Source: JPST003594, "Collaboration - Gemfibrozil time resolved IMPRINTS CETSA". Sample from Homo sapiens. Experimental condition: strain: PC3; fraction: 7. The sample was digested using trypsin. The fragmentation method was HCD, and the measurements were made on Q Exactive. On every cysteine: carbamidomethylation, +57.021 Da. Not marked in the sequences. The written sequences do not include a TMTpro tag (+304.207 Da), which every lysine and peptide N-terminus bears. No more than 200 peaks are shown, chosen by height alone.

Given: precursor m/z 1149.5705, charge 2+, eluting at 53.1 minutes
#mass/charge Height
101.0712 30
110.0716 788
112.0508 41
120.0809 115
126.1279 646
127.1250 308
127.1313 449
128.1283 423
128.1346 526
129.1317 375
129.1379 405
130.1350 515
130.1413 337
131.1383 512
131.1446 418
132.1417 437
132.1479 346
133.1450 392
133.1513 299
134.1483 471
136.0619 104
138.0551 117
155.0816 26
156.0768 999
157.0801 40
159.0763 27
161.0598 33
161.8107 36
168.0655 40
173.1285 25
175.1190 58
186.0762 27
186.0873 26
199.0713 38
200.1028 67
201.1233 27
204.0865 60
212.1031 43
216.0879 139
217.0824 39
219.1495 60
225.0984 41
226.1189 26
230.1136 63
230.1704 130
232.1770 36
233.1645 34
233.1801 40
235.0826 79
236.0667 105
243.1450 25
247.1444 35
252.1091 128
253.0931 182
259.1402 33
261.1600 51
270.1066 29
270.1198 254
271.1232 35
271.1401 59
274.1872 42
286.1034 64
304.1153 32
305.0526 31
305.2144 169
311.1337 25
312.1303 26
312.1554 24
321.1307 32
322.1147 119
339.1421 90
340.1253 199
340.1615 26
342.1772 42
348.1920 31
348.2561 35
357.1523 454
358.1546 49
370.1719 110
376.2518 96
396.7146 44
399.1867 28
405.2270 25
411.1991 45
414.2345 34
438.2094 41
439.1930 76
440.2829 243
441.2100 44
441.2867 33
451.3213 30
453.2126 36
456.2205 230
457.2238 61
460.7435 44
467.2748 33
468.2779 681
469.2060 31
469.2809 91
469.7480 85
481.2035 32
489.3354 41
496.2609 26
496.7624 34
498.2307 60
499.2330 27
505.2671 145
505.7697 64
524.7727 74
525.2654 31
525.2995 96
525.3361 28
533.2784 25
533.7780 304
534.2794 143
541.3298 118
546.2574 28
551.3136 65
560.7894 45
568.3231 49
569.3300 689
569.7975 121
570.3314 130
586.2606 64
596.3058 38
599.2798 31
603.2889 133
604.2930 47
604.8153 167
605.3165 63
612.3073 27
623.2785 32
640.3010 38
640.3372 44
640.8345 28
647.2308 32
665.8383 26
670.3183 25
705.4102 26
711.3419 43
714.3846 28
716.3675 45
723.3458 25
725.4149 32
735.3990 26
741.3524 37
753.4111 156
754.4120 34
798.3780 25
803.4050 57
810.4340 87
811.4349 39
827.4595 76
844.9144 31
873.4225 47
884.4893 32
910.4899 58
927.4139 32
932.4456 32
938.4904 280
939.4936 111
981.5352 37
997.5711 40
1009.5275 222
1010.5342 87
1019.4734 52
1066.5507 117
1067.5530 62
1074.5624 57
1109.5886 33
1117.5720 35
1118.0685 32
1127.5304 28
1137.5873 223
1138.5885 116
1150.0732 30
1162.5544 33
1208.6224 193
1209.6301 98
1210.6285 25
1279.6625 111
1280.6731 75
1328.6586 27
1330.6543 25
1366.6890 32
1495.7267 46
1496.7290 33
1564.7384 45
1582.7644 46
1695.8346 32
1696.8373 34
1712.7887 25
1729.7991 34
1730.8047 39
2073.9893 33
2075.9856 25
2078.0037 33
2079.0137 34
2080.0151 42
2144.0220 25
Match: YTPSGQAGAAASESLFVSNH, 0.99
Modified residues: only the fixed ones
Elemental formula: C94[13C]7H153N25[15N]2O34
Precursor mass error: +0.7 ppm
Share of listed intensity explained: 77%
Cleavages seen: 18 of 19
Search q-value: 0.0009
Protein: Fructose-bisphosphate aldolase A (ALDOA, P04075)
Protein positions: 343-362
Species: Homo sapiens
Observed mass: 2297.126 Da
Cleavage: one end was not made by the enzyme
Order taken from the database: P3-S4
Fragment assignments: 101.07 = immonium Q, 110.07 = immonium H, 120.08 = immonium F, 126.13 = reporter, 127.13 = reporter, 127.13 = reporter, 128.13 = reporter, 128.13 = reporter, 129.13 = reporter, 129.14 = reporter, 130.14 = reporter, 130.14 = reporter, 131.14 = reporter, 131.14 = reporter, 132.14 = reporter, 132.15 = reporter, 133.15 = reporter, 133.15 = reporter, 134.15 = reporter, 156.08 = y1, 157.08 = y1 isotope, 159.08 = int AS, 173.13 = int SL-CO, 186.09 = int GQ, 199.07 = int SE-H2O, 200.10 = int QA, 201.12 = int SL, 212.10 = int AAS-H2O, 217.08 = int SE, 219.15 = int FV-CO, 230.11 = int AAS, 233.16 = int LF-CO, 247.14 = int FV, 252.11 = y2-H2O, 253.09 = y2-NH3, 261.16 = int LF, 270.12 = y2, 271.12 = y2 isotope, 271.14 = int AGAA, 286.10 = int SES-H2O, 304.12 = int SES, 305.21 = intact tag, 339.14 = y3-H2O, 340.13 = y3-NH3, 348.19 = int SLF, 357.15 = y3, 358.15 = y3 isotope, 370.17 = int PSGQ, 438.21 = y4-H2O, 439.19 = y4-NH3, 440.28 = a1, 441.21 = int PSGQA, 441.29 = a1 isotope, 456.22 = y4, 457.22 = y4 isotope, 468.28 = b1, 469.28 = b1 isotope, 498.23 = int PSGQAG, 499.23 = int PSGQAG isotope, 541.33 = a2, 551.31 = b2-H2O, 569.33 = b2, 570.33 = b2 isotope, 586.26 = y5-NH3, 603.29 = y5, 604.29 = y5 isotope, 716.37 = y6, 725.41 = a4, 735.40 = b4-H2O, 753.41 = b4, 754.41 = b4 isotope, 803.41 = y7, 810.43 = b5, 811.43 = b5 isotope, 910.49 = a6, 932.45 = y8, 938.49 = b6, 939.49 = b6 isotope, 981.54 = a7, 1009.53 = b7, 1010.53 = b7 isotope, 1019.47 = y9, 1066.55 = b8, 1067.55 = b8 isotope, 1109.59 = a9, 1137.59 = b9, 1138.59 = b9 isotope, 1208.62 = b10, 1209.63 = b10 isotope, 1210.63 = b10 2nd isotope, 1279.66 = b11, 1280.67 = b11 isotope, 1366.69 = b12, 1495.73 = b13, 1496.73 = b13 isotope, 1582.76 = b14, 1712.79 = y18-NH3